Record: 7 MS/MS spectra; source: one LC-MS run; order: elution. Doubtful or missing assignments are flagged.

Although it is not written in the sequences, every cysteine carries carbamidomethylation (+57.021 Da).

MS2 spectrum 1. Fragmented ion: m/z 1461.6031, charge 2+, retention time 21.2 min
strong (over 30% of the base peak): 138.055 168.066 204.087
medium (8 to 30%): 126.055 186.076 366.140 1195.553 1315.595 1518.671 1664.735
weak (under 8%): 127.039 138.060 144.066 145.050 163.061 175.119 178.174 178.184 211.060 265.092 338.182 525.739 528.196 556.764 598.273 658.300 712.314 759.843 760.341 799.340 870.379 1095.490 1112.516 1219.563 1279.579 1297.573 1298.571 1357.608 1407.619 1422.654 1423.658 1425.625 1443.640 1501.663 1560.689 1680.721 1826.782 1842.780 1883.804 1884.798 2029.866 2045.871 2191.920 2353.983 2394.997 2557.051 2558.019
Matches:
1. KN[Glycan:HexNAc5Hex4Fuc1]ASNMEYR (confidence 90%)
Cleavages seen: 6 of 8
Peak labels:
138.06,oxonium HexNAc fragment
204.09,oxonium HexNAc
168.07,oxonium HexNAc-2H2O
366.14,oxonium HexHexNAc
186.08,oxonium HexNAc-H2O
1315.60,Y1
1664.74,Y2+Fuc
1518.67,Y2
144.07,oxonium HexNAc fragment
1112.52,Y0
658.30,Y1++
1680.72,Y3
338.18,y2
760.34,Y2++ isotope
759.84,Y2++
870.38,y7
556.76,Y0++
175.12,y1
799.34,y6
528.20,oxonium Hex2HexNAc
1842.78,Y4
712.31,y5
598.27,y4

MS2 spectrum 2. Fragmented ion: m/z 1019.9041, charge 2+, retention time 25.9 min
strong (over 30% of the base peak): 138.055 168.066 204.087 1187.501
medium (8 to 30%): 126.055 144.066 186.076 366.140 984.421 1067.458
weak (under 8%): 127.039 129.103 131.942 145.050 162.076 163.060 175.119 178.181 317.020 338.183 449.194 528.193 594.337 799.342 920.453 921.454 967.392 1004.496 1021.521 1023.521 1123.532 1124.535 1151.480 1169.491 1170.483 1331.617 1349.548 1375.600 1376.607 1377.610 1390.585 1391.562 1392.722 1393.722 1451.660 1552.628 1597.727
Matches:
1. N[Glycan:HexNAc2Hex4]ASNMEYR (confidence 90%)
Cleavages seen: 3 of 7
Peak labels:
138.06,oxonium HexNAc fragment
204.09,oxonium HexNAc
1187.50,Y1
168.07,oxonium HexNAc-2H2O
186.08,oxonium HexNAc-H2O
366.14,oxonium HexHexNAc
144.07,oxonium HexNAc fragment
984.42,Y0
1390.59,Y2
338.18,y2
175.12,y1
799.34,y6
1552.63,Y3
528.19,oxonium Hex2HexNAc

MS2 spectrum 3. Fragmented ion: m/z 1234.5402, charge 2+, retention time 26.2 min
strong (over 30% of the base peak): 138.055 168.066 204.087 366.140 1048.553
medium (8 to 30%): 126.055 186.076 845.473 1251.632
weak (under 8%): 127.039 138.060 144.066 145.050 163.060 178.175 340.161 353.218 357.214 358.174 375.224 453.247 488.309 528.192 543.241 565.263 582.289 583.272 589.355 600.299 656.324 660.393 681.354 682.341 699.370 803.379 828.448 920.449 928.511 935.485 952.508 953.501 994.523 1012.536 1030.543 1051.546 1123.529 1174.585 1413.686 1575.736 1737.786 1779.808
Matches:
1. ANATIEVK with an N-glycan of about 1623 Da, composition not settled (confidence 90%)
Peak labels:
138.06,oxonium HexNAc fragment
204.09,oxonium HexNAc
1048.55,Y1
168.07,oxonium HexNAc-2H2O
366.14,oxonium HexHexNAc
186.08,oxonium HexNAc-H2O
845.47,Y0
1251.63,Y2
1413.69,Y3
144.07,oxonium HexNAc fragment
1575.74,Y4
682.34,b7-NH3
600.30,b6
699.37,b7
583.27,b6-NH3
660.39,y6
375.22,y3
488.31,y4
1737.79,Y5
589.36,y5
453.25,b5-H2O
528.19,oxonium Hex2HexNAc
582.29,b6-H2O
357.21,y3-H2O
340.16,b4-H2O
681.35,b7-H2O
358.17,b4

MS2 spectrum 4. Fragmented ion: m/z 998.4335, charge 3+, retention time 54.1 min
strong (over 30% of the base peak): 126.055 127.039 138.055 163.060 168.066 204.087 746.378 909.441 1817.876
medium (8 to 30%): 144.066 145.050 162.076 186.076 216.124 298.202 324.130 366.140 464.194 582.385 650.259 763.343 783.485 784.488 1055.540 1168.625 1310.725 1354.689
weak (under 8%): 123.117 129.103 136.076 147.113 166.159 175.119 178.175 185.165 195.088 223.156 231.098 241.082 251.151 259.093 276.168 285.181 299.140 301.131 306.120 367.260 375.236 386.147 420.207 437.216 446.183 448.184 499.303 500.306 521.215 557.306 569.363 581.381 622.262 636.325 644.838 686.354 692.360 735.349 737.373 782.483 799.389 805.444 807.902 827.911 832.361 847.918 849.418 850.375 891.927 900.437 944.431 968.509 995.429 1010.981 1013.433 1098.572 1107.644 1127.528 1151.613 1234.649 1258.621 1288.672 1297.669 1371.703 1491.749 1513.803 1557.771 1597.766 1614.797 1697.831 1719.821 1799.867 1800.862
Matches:
1. YYHGELSYLN[Glycan:HexNAc2Hex6]VTR (confidence 90%)
Cleavages seen: 10 of 12
Peak labels:
204.09,oxonium HexNAc
138.06,oxonium HexNAc fragment
909.44,Y1++
168.07,oxonium HexNAc-2H2O
1817.88,Y1
186.08,oxonium HexNAc-H2O
464.19,b3
366.14,oxonium HexHexNAc
324.13,int HGE
650.26,b5
144.07,oxonium HexNAc fragment
763.34,b6
1010.98,Y2++
1614.80,Y0
807.90,Y0++
446.18,b3-H2O
136.08,immonium Y
299.14,a2
175.12,y1
195.09,int HG
521.22,b4
644.84,y11++
276.17,y2
306.12,int HGE-H2O
437.22,int HGEL
375.24,y3
301.13,int YH
1151.61,y10
832.36,b7-H2O
636.33,y11-NH3++
995.43,b8-H2O
1013.43,b8
735.35,a6
1288.67,y11
850.38,b7
622.26,a5

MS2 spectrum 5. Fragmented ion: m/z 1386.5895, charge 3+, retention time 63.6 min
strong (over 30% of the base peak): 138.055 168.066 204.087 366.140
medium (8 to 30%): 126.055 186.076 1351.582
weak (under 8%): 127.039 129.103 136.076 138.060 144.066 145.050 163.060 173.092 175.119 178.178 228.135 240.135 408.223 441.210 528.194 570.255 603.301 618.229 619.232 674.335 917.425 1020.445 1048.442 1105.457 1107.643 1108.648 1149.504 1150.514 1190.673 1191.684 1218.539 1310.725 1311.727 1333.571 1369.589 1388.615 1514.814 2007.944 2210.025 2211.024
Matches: none found

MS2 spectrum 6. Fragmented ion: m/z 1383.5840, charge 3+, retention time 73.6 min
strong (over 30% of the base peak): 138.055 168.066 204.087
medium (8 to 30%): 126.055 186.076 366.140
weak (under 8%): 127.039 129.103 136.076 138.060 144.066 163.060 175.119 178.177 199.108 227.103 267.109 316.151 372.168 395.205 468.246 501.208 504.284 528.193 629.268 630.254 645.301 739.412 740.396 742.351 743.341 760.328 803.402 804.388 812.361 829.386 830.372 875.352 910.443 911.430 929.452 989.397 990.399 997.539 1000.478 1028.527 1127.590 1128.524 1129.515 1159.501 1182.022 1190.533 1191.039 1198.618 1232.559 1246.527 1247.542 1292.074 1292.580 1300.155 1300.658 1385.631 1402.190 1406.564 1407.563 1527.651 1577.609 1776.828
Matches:
1. FKLDWLGNCSGLNDDSYGYR, glycosylated (about 1769 Da of glycan, composition uncertain) (confidence 90%)
Peak labels:
138.06,oxonium HexNAc fragment
204.09,oxonium HexNAc
168.07,oxonium HexNAc-2H2O
366.14,oxonium HexHexNAc
186.08,oxonium HexNAc-H2O
144.07,oxonium HexNAc fragment
1191.04,Y0++ isotope
645.30,y5
760.33,y6
1190.53,Y0++
136.08,immonium Y
175.12,y1
1292.07,Y1++
1159.50,y10
528.19,oxonium Hex2HexNAc
1246.53,y11
1407.56,y12 isotope
990.40,y8 isotope
504.28,b4
989.40,y8
395.21,y3
1406.56,y12
875.35,y7

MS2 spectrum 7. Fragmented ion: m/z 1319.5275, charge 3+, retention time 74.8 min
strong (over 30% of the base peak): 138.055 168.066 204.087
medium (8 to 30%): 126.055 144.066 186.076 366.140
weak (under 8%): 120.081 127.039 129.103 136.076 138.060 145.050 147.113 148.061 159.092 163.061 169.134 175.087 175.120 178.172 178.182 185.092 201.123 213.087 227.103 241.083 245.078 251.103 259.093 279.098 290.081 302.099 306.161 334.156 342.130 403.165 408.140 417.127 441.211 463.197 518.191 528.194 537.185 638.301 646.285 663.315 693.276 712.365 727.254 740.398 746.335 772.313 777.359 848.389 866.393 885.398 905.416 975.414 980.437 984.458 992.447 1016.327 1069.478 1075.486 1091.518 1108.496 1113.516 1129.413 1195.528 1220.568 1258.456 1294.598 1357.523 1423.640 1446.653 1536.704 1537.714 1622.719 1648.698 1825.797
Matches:
1. VSGANPMSSNK carrying about 2864 Da of N-glycan of unsettled composition, taking the precursor as the M+1 isotope peak (confidence 90%)
Peak labels:
138.06,oxonium HexNAc fragment
204.09,oxonium HexNAc
168.07,oxonium HexNAc-2H2O
186.08,oxonium HexNAc-H2O
366.14,oxonium HexHexNAc
144.07,oxonium HexNAc fragment
992.45,y10
663.32,y6
1294.60,Y1
646.29,y6-NH3
905.42,y9
129.10,y1-H2O
1091.52,Y0
777.36,y7
528.19,oxonium Hex2HexNAc
975.41,y10-NH3
403.17,int PMSS
848.39,y8
147.11,y1

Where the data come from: Recorded for this sample: organism: Mus musculus; material: brain; treatment: sialidase. Digestion enzyme: trypsin. Instrument: Orbitrap Fusion Lumos (fragmentation by HCD).